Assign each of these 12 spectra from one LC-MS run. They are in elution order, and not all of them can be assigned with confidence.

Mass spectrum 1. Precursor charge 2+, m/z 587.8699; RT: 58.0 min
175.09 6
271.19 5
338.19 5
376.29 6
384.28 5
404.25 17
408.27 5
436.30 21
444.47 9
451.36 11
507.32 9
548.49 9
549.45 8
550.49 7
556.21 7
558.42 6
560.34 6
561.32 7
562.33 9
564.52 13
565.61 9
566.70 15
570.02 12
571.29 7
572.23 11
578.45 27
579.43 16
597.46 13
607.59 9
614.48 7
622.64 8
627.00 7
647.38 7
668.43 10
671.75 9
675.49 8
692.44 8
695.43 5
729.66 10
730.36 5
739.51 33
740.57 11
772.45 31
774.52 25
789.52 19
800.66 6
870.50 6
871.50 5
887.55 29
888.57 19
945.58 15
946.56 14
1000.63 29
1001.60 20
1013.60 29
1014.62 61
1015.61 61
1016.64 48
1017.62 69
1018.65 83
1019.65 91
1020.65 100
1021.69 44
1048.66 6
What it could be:
1. [TMTpro]-MAAPVLLR: near certain
Intensity explained: 25% | Neutral mass: 1173.725 Da
Peak annotations: {"y1": 175.09, "y2-NH3": 271.19, "y3-NH3": 384.28, "a1": 408.27, "b1": 436.30, "b2": 507.32, "b3-H2O": 560.34, "b3-NH3": 561.32, "b3": 578.45, "y5": 597.46, "a4": 647.38, "y6": 668.43, "b4": 675.49, "y7": 739.51, "y7 iso1": 740.57, "b5": 774.52, "b6-NH3": 870.50, "b6": 887.55, "b6 iso1": 888.57, "b7": 1000.63, "b7 iso1": 1001.60}

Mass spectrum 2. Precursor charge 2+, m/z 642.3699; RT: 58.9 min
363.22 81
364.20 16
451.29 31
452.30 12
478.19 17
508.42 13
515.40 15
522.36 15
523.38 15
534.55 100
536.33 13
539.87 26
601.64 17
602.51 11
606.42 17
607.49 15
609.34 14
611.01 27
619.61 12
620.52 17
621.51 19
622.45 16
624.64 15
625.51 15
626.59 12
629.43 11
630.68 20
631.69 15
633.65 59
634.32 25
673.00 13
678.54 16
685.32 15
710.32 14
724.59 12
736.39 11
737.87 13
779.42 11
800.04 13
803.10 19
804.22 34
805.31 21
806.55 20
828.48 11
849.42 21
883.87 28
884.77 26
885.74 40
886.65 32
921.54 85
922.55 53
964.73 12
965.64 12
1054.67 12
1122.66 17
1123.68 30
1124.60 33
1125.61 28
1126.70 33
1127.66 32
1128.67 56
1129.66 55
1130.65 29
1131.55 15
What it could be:
1. [TMTpro]-AFLGIDSTR: likely
Neutral mass: 1282.725 Da
Peak annotations: {"y3": 363.22, "y3 iso1": 364.20, "y4": 478.19, "b2": 523.38, "parent-H2O 2+": 633.65, "b6": 921.54, "b6 iso1": 922.55}

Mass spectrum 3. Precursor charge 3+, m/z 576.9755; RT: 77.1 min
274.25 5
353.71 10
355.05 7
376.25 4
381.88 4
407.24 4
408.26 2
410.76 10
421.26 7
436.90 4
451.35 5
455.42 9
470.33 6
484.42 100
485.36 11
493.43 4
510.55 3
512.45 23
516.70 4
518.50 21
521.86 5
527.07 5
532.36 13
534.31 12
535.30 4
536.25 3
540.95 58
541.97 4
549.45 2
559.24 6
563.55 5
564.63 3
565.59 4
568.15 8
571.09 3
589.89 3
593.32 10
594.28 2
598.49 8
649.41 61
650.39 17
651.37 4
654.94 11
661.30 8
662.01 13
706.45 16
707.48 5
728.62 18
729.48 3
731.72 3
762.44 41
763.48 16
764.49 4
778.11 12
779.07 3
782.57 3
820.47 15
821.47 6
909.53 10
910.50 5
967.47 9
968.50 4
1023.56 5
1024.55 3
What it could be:
1. [TMTpro]-AC[Carbamidomethyl]GLNFIDLM[Oxidation]VR: near certain
Intensity explained: 75% | Neutral mass: 1727.905 Da
Peak annotations: {"y2": 274.25, "b4 2+": 353.71, "b1": 376.25, "y6 2+": 381.88, "b5 2+": 410.76, "y3": 421.26, "y7 2+": 455.42, "b6 2+": 484.42, "y8 2+": 512.45, "y4": 534.31, "y4 iso1": 535.30, "b7 2+": 540.95, "b3": 593.32, "b3 iso1": 594.28, "b8 2+": 598.49, "y5": 649.41, "y5 iso1": 650.39, "b9 2+": 654.94, "b4": 706.45, "b4 iso1": 707.48, "b10 2+": 728.62, "y6": 762.44, "y6 iso1": 763.48, "b11 2+": 778.11, "b5": 820.47, "b5 iso1": 821.47, "y7": 909.53, "y7 iso1": 910.50, "b6": 967.47, "b6 iso1": 968.50, "y8": 1023.56, "y8 iso1": 1024.55}

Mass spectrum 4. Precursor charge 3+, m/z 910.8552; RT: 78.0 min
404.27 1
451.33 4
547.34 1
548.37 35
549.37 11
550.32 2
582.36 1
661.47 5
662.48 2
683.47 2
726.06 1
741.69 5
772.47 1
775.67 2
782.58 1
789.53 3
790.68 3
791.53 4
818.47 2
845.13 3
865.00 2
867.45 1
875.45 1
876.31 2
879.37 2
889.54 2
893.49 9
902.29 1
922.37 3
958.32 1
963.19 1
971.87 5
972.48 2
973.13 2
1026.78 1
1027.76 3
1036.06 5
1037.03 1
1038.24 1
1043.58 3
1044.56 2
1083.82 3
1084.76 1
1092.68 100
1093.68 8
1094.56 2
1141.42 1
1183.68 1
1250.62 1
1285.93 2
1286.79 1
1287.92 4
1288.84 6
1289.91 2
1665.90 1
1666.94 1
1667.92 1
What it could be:
1. [TMTpro]-VVNNSPQPQNVVFDVQIPK[TMTpro]: very likely
Intensity explained: 25% | Neutral mass: 2729.544 Da
Peak annotations: {"y1": 451.33, "y2": 548.37, "y2 iso1": 549.37, "y3": 661.47, "y3 iso1": 662.48, "b11 2+": 741.69, "y4": 789.53, "b7": 1043.58, "b7 iso1": 1044.56}

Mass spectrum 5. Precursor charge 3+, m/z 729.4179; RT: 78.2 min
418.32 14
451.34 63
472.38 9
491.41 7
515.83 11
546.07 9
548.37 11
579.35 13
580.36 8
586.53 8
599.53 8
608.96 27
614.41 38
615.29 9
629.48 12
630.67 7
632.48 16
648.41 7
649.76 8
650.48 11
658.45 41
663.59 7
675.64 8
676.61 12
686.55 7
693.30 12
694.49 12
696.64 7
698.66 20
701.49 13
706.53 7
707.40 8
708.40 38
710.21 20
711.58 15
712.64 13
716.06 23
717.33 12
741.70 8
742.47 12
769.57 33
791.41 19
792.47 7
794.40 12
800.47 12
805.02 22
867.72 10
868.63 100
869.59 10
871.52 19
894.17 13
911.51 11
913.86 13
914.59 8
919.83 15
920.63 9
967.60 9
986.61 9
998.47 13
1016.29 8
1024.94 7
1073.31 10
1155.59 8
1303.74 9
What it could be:
1. [TMTpro]-IPYLPAAGEVEQYK[TMTpro]: near certain
Intensity explained: 40% | Neutral mass: 2185.232 Da
Peak annotations: {"b1": 418.32, "y1": 451.34, "b7 2+": 515.83, "b9 2+": 608.96, "y2": 614.41, "y2 iso1": 615.29, "a3": 650.48, "b10 2+": 658.45, "y10 2+": 698.66, "y3": 742.47, "b4": 791.41, "b4 iso1": 792.47, "b13 2+": 868.63, "y4": 871.52}

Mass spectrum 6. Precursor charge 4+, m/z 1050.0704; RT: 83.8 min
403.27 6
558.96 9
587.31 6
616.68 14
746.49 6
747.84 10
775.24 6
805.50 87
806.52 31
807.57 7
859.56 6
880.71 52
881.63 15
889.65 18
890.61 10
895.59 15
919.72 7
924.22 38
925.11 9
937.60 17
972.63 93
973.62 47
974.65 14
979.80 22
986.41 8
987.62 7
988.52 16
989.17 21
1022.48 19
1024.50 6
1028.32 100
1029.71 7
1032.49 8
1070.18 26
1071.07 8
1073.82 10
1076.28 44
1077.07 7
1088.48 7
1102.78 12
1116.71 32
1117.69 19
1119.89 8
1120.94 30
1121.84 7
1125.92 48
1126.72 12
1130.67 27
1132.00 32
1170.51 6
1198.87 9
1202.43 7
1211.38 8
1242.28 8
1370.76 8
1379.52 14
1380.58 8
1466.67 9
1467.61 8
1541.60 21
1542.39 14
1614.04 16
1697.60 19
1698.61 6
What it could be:
1. [TMTpro]-VVQDLIPWDAGTDSGVTYESPNK[TMTpro]PTIPQEK[TMTpro]: near certain
Intensity explained: 52% | Neutral mass: 4196.252 Da
Peak annotations: {"y4 2+": 403.27, "y7 2+": 558.96, "b4": 746.49, "y8 2+": 775.24, "y4": 805.50, "y4 iso1": 806.52, "b5": 859.56, "y10 2+": 880.71, "y20 3+": 919.72, "y11 2+": 924.22, "b6": 972.63, "b6 iso1": 973.62, "b16 2+": 979.80, "y12 2+": 988.52, "y13 2+ or y24-H2O 3+": 1070.18, "y24 3+": 1076.28, "b18-H2O 2+": 1102.78, "y7": 1116.71, "y7 iso1": 1117.69, "y14 2+": 1120.94, "y15 2+": 1170.51, "y16 2+": 1198.87, "y17 2+": 1242.28, "b9": 1370.76, "b23 2+": 1541.60}

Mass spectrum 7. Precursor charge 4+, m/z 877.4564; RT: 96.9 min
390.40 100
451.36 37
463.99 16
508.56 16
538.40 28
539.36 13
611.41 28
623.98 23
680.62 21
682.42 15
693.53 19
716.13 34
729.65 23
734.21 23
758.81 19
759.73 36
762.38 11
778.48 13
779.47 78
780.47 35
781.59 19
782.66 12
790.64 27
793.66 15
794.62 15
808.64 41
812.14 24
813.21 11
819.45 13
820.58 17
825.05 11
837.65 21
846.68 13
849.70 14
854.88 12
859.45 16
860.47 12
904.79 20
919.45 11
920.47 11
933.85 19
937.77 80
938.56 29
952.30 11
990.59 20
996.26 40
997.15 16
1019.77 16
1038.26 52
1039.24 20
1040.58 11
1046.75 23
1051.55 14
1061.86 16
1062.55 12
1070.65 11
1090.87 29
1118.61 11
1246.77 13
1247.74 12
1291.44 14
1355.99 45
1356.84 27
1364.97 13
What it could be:
1. [TMTpro]-QQDLNIMVLASSSTVVMQDESFPAC[Carbamidomethyl]K[TMTpro]: very likely
Intensity explained: 48% | Neutral mass: 3505.796 Da
Peak annotations: {"y4 2+": 390.40, "y1": 451.36, "y5 2+": 463.99, "y2": 611.41, "y3": 682.42, "y9 2+": 693.53, "b10 2+": 716.13, "b11 2+": 759.73, "y4": 779.47, "y4 iso1": 780.47, "y11 2+": 808.64, "b13-H2O 2+": 837.65, "b13 2+": 846.68, "b15-H2O 2+": 937.77, "y14 2+": 952.30, "b16 2+": 996.26, "b17 2+": 1061.86, "b8": 1246.77, "b21 2+": 1291.44, "b22-H2O 2+": 1355.99, "b22 2+": 1364.97}

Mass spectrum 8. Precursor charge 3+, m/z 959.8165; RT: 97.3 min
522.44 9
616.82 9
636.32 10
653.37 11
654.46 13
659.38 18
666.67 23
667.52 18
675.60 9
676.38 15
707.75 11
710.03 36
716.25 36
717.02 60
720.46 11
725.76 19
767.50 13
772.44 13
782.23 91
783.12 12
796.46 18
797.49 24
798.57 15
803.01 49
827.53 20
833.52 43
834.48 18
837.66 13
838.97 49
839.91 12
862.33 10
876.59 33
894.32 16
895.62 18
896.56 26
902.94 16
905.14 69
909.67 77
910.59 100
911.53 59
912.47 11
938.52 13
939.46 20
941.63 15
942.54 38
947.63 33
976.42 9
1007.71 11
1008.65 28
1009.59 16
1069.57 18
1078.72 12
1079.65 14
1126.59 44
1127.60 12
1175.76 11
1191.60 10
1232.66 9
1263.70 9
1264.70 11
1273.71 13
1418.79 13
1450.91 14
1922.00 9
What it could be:
1. [TMTpro]-GMQVINPMGWDAFGLPAENAAVER: very likely
Intensity explained: 32% | Neutral mass: 2876.428 Da
Peak annotations: {"y6": 659.38, "b10 2+": 710.03, "b4": 720.46, "b12 2+": 803.01, "b5": 833.52, "b5 iso1": 834.48, "b13 2+": 876.59, "b14 2+": 905.14, "y9-H2O": 938.52, "y9-NH3": 939.46, "b6": 947.63, "y10": 1069.57, "y20 2+": 1079.65, "y11": 1126.59, "y11 iso1": 1127.60, "b8": 1175.76, "b9": 1232.66, "y12": 1273.71, "b10": 1418.79, "b15": 1922.00}

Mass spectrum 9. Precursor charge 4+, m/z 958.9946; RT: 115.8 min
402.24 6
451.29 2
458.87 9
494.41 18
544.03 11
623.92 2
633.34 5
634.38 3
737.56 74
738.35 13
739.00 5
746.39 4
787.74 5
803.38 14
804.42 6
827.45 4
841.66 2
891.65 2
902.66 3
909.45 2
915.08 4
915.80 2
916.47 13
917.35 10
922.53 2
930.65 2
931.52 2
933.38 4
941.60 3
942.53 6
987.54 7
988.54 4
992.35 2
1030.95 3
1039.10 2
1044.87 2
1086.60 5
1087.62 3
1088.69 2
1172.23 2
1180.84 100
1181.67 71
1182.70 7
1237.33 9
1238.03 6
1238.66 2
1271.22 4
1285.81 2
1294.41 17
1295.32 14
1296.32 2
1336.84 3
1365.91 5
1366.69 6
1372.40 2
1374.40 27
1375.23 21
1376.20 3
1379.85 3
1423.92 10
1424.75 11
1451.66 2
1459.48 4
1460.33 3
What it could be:
1. [TMTpro]-AAGELGIAVC[Carbamidomethyl]NIPSAAVEETADSTIC[Carbamidomethyl]HILNLYR: very likely
Intensity explained: 58% | Neutral mass: 3831.949 Da
Peak annotations: {"y3": 451.29, "b7 2+": 458.87, "b8 2+": 494.41, "b9 2+": 544.03, "b4": 633.34, "b12 2+": 737.56, "b5": 746.39, "b6": 803.38, "b6 iso1": 804.42, "b7": 916.47, "b7 iso1": 917.35, "b8": 987.54, "b8 iso1": 988.54, "b9": 1086.60, "b9 iso1": 1087.62, "y21 2+": 1180.84, "y22 2+": 1237.33, "y23 2+": 1294.41, "y24 2+": 1374.40, "y25 2+": 1423.92}

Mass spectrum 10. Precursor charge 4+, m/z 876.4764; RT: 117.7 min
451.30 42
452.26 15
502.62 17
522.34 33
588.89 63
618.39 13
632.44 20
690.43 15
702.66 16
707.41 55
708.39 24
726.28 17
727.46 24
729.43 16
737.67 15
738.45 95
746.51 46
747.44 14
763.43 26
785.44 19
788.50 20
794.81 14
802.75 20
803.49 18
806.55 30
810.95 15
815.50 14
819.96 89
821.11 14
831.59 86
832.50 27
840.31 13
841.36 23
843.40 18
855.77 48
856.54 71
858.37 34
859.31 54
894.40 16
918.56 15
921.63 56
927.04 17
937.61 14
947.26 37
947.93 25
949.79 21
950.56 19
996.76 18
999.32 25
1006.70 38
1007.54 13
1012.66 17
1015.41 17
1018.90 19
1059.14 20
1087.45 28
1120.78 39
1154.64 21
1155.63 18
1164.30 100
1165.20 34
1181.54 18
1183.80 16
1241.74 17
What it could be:
1. [TMTpro]-LAEEFFLSTEGTVLGLDLSGDPTVGQAK[TMTpro]: near certain
Intensity explained: 43% | Neutral mass: 3501.876 Da
Peak annotations: {"y1": 451.30, "y1 iso1": 452.26, "y2": 522.34, "y9 2+": 588.89, "b3": 618.39, "y10 2+ or y3-H2O": 632.44, "y4-NH3": 690.43, "y4": 707.41, "y4 iso1": 708.39, "b4-H2O": 729.43, "y12 2+": 746.51, "y5-H2O": 788.50, "y5": 806.55, "y14 2+": 831.59, "b5": 894.40, "b14 2+": 921.63, "y16 2+": 937.61, "b16 2+": 1006.70, "b18 2+": 1120.78, "b7": 1154.64, "b7 iso1": 1155.63, "b19 2+": 1164.30, "b20-H2O 2+": 1183.80, "b8": 1241.74}

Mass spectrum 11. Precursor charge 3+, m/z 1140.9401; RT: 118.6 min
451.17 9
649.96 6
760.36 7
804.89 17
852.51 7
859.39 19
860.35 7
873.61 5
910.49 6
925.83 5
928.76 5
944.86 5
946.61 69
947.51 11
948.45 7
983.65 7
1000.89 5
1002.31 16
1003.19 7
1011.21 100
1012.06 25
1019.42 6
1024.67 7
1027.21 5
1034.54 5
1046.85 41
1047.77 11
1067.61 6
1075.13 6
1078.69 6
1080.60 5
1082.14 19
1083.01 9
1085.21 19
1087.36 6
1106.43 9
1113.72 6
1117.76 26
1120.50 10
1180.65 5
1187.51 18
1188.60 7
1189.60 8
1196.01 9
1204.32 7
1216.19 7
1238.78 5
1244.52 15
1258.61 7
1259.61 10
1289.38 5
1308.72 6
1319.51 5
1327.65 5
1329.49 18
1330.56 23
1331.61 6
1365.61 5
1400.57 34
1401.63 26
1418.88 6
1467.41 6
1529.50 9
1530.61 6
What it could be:
1. [Acetyl]-SLVAEAFVSQIAAAEPWPENATLYQQLK[TMTpro]: very likely
Intensity explained: 58% | Neutral mass: 3419.798 Da
Peak annotations: {"y1": 451.17, "b7": 760.36, "y11 2+ or b16-H2O 2+": 804.89, "b8": 859.39, "b8 iso1": 860.35, "y13 2+ or b18-H2O 2+": 946.61, "y5": 983.65, "y14-H2O 2+ or y14-NH3 2+": 1002.31, "y14 2+": 1011.21, "y15 2+": 1046.85, "y16 2+": 1082.14, "y17 2+": 1117.76, "y7-NH3": 1180.65, "b11": 1187.51, "b11 iso1": 1188.60, "b12": 1258.61, "b13": 1329.49, "b14": 1400.57, "b14 iso1": 1401.63, "b15": 1529.50, "b15 iso1": 1530.61}

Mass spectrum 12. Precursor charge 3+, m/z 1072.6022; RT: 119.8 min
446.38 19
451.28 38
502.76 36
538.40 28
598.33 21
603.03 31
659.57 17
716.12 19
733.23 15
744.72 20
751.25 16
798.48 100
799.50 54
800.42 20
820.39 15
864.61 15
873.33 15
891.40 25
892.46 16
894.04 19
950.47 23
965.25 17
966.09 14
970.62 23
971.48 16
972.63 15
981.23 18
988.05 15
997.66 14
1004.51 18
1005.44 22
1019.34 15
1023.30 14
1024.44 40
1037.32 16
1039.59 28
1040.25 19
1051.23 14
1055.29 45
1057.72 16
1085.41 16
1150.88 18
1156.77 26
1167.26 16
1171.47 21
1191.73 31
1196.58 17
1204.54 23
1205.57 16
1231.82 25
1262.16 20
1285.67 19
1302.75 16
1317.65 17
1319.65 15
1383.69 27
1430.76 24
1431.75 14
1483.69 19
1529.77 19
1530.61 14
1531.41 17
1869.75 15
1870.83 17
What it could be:
1. [TMTpro]-VTSEVALAEILGADLQMLSGDPHLK[TMTpro]: very likely
Intensity explained: 45% | Neutral mass: 3214.785 Da
Peak annotations: {"b6 2+": 446.38, "y1": 451.28, "b7 2+": 502.76, "b8 2+": 538.40, "b9 2+": 603.03, "b12 2+": 744.72, "y4": 798.48, "y4 iso1": 799.50, "b5": 820.39, "b6": 891.40, "b6 iso1": 892.46, "y15 2+": 950.47, "y6": 970.62, "y6 iso1": 971.48, "y16-H2O 2+": 997.66, "b7": 1004.51, "y7-H2O": 1039.59, "b9": 1204.54, "b9 iso1": 1205.57, "b10 or b23-H2O 2+": 1317.65, "b24 2+": 1383.69, "b11": 1430.76, "b11 iso1": 1431.75}

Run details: The sample is from Homo sapiens. Recorded for this sample: material: retina (macular punch inferior to fovea); mixed in multiplex: post-mortem interval 12 h and 18 h, 7 donors; fraction: high pH fraction 30% acetonitrile. The proteins had been digested by trypsin. Instrument and fragmentation method: Orbitrap Eclipse, CID. Fragment tolerance: 0.5 m/z.